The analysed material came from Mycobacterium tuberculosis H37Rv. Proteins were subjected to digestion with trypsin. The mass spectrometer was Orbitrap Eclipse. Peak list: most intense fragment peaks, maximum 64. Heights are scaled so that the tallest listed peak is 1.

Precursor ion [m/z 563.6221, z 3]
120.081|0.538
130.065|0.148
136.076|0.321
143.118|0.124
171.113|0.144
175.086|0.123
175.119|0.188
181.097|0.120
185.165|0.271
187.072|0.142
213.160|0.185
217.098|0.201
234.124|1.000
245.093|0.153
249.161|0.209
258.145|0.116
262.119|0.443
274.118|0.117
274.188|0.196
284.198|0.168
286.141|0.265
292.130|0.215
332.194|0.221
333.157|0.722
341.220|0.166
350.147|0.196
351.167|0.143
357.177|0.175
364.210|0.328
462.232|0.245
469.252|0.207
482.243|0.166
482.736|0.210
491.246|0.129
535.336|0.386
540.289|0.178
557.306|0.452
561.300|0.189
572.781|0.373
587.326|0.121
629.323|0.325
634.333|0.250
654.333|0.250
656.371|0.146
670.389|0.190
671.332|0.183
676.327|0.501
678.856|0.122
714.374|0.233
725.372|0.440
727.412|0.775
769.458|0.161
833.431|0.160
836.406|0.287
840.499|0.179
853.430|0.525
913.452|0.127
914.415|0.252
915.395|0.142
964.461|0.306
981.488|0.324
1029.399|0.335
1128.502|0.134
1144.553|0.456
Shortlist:
- NFAVIYQQANAHGQK - 99%
Mods: none
Precursor mass error: +0.8 ppm
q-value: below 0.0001
Taxon: Mycobacterium tuberculosis
Order not fixed by the main ion series: N1-F2, G13-K15
Marked peaks: [(332.194, "y3"), (469.252, "y4"), (540.289, "y5"), (654.333, "y6"), (725.372, "y7"), (853.430, "y8"), (981.488, "y9"), (491.246, "y9 2+"), (1144.553, "y10"), (572.781, "y10 2+"), (629.323, "y11 2+"), (678.856, "y12 2+"), (714.374, "y13 2+"), (262.119, "b2"), (333.157, "b3"), (258.145, "y2-NH3"), (836.406, "y8-NH3"), (964.461, "y9-NH3"), (482.736, "y9-NH3 2+"), (245.093, "b2-NH3"), (234.124, "a2"), (143.118, "int. AV-CO"), (171.113, "int. AV"), (185.165, "int. VI-CO"), (213.160, "int. VI"), (284.198, "int. AVI"), (292.130, "int. YQ"), (120.081, "imm(F)"), (136.076, "imm(Y)")]
Likely co-fragmented peptide: ALGHGEFSDVDVDTAR (3+, m/z 563.60): y1 175.119, y4 462.232, y5 561.300, y6 676.327, b11 1128.502